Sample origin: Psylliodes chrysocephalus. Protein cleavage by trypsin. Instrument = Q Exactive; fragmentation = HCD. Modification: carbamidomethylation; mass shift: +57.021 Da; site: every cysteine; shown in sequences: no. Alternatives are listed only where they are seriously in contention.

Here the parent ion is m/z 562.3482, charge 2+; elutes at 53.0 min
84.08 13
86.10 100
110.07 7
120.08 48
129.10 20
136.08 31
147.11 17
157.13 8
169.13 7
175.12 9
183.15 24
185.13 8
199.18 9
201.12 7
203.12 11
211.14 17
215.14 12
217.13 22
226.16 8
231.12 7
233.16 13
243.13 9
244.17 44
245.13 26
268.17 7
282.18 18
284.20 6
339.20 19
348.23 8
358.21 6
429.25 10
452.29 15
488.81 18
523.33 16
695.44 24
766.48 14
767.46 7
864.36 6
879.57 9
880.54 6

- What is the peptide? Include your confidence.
  FPIAPAVAIPK
Confidence in the match: high, 99%
Competing matches: none

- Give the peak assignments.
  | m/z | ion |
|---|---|
| 84.08 | imm(K-NH3) |
| 86.10 | imm(L/I) |
| 120.08 | imm(F) |
| 129.10 | y1-H2O |
| 147.11 | y1 |
| 157.13 | internal IA-CO |
| 183.15 | internal PI-CO |
| 185.13 | internal IA |
| 211.14 | internal PI |
| 217.13 | a2 |
| 226.16 | y2-H2O |
| 244.17 | y2 |
| 245.13 | b2 |
| 268.17 | internal PAV |
| 282.18 | internal PIA |
| 284.20 | internal VAI |
| 339.20 | internal APAV |
| 348.23 | y7(2+) |
| 358.21 | b3 |
| 429.25 | b4 |
| 452.29 | internal PAVAI |
| 488.81 | y10(2+) |
| 695.44 | y7 |
| 766.48 | y8 |
| 879.57 | y9 |
| 880.54 | b9 |